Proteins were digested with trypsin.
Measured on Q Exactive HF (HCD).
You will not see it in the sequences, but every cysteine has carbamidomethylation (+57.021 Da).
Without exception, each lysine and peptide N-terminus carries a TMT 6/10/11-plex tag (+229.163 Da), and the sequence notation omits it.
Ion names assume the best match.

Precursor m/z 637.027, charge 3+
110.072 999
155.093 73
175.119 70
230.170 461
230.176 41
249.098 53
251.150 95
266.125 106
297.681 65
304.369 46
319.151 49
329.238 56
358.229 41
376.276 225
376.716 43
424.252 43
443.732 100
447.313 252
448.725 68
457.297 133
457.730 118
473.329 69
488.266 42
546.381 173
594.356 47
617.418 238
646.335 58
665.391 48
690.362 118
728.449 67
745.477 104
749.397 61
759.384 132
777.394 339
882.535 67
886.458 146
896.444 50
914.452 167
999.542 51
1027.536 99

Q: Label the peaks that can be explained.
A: 110.07 is imm(H); 230.17 is whole tag; 251.15 is int HL; 266.13 is int HQ; 376.28 is y(1); 447.31 is y(2); 448.73 is b(7)-H2O++; 457.73 is b(7)++; 488.27 is b(3); 546.38 is y(3); 617.42 is y(4); 690.36 is b(5); 728.45 is y(5)-NH3; 745.48 is y(5); 749.40 is a(6); 759.38 is b(6)-H2O; 777.39 is b(6); 882.54 is y(6); 886.46 is a(7); 896.44 is b(7)-H2O; 914.45 is b(7); 999.54 is a(8); 1027.54 is b(8)

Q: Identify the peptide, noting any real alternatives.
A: {"GSNTTSHLHQAVAK": 0.99}

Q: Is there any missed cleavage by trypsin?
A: None present.